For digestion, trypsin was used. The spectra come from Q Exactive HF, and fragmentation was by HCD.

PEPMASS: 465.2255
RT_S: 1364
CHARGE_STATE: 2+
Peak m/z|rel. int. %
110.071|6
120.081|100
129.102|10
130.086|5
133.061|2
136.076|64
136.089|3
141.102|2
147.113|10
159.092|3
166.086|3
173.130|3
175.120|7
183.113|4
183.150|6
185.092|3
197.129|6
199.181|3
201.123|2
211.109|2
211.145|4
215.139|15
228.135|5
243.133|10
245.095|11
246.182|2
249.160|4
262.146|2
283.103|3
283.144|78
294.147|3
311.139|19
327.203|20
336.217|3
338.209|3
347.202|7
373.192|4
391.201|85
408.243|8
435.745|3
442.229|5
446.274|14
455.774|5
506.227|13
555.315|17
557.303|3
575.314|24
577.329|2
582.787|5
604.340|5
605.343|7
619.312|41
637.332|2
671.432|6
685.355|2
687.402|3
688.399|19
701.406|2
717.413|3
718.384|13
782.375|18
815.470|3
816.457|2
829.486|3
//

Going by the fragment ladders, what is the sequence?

Charge 2+ and m/z 465.2255 put the neutral mass of the precursor at 928.436 Da.

y-ion ladder, read starting at the C-terminus, from H2O plus a proton (19.018):
y1 147.113: +128.095 = K
y2 294.147: +147.034 = M(+15.99)
y3 391.201: +97.054 = P
y4 506.227: +115.026 = D
y5 619.312: +113.085 = L/I
y6 782.375: +163.063 = Y
What remains between the final y ion and the whole peptide (MH+)? 147.07 = F

The peptide comes out as FYIDPM(+15.99)K, calculated mass 928.436 Da. These steps cannot tell L from I.

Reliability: 99%
Ion assignments: 120.081 immonium F, 129.102 y1-H2O, 130.086 y1-NH3, 136.076 immonium Y, 147.113 y1, 245.095 internal PM(+15.99), 283.144 a2, 294.147 y2, 311.139 b2, 327.203 y3-CH4SO, 373.192 y3-H2O, 391.201 y3, 442.229 y4-CH4SO, 506.227 y4, 555.315 y5-CH4SO, 619.312 y5, 782.375 y6